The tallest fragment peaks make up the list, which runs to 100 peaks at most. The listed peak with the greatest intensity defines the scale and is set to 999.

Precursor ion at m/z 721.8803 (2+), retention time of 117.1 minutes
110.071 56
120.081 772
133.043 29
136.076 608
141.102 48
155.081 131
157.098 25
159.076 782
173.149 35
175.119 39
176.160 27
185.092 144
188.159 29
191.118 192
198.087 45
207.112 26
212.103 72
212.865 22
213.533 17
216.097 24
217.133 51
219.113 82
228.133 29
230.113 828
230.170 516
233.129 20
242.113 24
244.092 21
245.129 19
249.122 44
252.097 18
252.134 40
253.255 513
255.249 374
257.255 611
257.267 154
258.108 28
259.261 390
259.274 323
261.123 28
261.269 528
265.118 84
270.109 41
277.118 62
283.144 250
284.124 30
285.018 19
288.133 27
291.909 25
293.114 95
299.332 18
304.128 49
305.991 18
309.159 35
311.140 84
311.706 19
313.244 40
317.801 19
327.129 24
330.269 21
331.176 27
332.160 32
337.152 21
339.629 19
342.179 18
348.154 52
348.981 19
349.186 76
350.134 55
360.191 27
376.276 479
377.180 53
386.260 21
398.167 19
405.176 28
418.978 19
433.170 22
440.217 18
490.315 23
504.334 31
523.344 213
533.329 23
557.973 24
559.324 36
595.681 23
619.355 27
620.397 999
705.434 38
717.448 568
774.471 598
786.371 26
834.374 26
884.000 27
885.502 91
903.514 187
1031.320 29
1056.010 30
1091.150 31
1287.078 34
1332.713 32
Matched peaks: immonium F = 120.081 | immonium Y = 136.076 | internal-GP = 155.081 | b(2) = 159.076 | internal-AF-CO = 191.118 | b(3)-H2O = 212.103 | internal-PF-CO = 217.133 | internal-AF = 219.113 | b(3) = 230.113 | tag ion = 230.170 | internal-PF = 245.129 | internal-GPP = 252.134 | internal-YE-CO = 265.118 | internal-FY-CO = 283.144 | internal-EGP = 284.124 | internal-YE = 293.114 | internal-FY = 311.140 | internal-PPF = 342.179 | a(4) = 349.186 | internal-YEG = 350.134 | y(1) = 376.276 | b(4) = 377.180 | y(2) = 523.344 | y(3) = 620.397 | y(4) = 717.448 | y(5) = 774.471 | y(6)-H2O = 885.502 | y(6) = 903.514
Best candidate: SAAFYEGPPFK(tmt)
Confidence: confident
Next best: none
PTMs: a TMT 6/10/11-plex tag on K11 | Monoisotopic mass: 1441.7445 Da | Error: +1.1 ppm | Intensity explained: 62% | Backbone bonds with an ion: 9 of 10 | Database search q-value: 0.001 | Source protein: Actin-interacting protein 1 (MGAL_10B076930, A0A8B6HDB4) | Organism: Mytilus galloprovincialis

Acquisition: Taxon: Mytilus galloprovincialis. Experimental condition: run type: fraction series; material: hemocytes; tmt mix: 5 control and 5 Vibrio splendidus infected pools; fraction: high pH fraction 4. The enzyme used for digestion was trypsin. The mass spectrometer was LTQ Orbitrap Elite.